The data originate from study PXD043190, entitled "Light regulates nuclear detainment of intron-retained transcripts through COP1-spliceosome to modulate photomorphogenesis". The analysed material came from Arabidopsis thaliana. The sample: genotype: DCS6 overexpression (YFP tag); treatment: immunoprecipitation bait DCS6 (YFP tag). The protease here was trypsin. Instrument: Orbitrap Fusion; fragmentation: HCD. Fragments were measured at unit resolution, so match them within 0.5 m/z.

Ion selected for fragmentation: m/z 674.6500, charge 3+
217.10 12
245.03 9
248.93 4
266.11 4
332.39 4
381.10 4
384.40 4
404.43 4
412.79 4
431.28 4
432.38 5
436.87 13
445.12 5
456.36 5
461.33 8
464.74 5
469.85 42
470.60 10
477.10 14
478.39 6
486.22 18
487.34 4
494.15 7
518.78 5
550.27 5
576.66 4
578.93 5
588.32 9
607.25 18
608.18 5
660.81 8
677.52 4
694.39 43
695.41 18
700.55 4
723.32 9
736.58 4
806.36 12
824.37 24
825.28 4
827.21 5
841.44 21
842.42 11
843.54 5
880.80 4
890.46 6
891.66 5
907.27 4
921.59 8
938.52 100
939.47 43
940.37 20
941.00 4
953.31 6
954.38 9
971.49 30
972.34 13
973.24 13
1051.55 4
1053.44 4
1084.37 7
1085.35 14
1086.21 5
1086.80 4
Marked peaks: 550.27 (y4), 607.25 (y5), 694.39 (y6), 841.44 (y7), 938.52 (y8), 469.85 (y8(2+)), 1051.55 (y9), 494.15 (b4), 723.32 (b7), 824.37 (b8), 971.49 (b9), 486.22 (b9(2+)), 806.36 (b8-H2O), 954.38 (b9-NH3), 695.41 (y6 13C), 825.28 (b8 13C), 842.42 (y7 13C), 939.47 (y8 13C), 972.34 (b9 13C)
Proposed peptides:
  VQEHGGDTM[Oxidation]IPFSGVFER - 99%
Mods: oxidation on M9; Formula: C88H132N24O29S; Monoisotopic mass: 2020.9313 Da; Precursor error: -1.5 ppm; Explained intensity: 60%; Backbone bonds with an ion: 9 of 17; Species: Arabidopsis thaliana; Measured neutral mass: 2020.928 Da